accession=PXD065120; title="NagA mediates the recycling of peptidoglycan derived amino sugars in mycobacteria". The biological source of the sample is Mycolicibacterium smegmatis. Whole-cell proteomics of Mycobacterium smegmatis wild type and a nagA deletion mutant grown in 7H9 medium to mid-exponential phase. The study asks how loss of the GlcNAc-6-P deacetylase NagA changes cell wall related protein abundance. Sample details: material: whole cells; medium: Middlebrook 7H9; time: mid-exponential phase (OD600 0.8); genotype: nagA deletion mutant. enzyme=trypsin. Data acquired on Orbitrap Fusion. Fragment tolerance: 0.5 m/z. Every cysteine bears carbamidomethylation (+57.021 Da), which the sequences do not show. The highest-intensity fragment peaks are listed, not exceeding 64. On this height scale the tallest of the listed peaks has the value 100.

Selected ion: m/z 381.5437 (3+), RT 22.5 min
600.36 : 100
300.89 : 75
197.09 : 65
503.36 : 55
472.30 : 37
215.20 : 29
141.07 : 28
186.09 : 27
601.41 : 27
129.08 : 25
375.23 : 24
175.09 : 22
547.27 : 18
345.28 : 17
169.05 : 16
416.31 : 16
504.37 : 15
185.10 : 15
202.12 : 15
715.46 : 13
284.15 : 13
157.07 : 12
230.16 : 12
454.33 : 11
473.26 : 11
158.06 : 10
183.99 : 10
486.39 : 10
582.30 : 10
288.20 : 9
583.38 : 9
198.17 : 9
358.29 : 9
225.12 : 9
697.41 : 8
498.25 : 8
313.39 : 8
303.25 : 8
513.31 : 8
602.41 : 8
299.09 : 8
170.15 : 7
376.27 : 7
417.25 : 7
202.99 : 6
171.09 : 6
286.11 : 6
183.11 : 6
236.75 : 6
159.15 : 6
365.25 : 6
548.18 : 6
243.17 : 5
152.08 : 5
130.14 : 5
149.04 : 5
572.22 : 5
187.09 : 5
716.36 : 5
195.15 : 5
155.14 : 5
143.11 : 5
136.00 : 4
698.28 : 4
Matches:
- ELANDPSLRK, 99%
PTMs: none
Formula: C48H83N15O17
Precursor mass error: +0.1 ppm
Share of listed intensity explained: 42%
Backbone bonds with an ion: 6 of 9
Observed mass: 1141.609 Da
Order not fixed by the main ion series: E1-L2, A3-N4, R9-K10
Assignments:
129.08 → y1-H2O
215.20 → a2
225.12 → b2-H2O
243.17 → b2
300.89 → y5++
303.25 → y2
358.29 → y6++
416.31 → y3
486.39 → y4-NH3
503.36 → y4
504.37 → y4 13C
600.36 → y5
601.41 → y5 13C
715.46 → y6
716.36 → y6 13C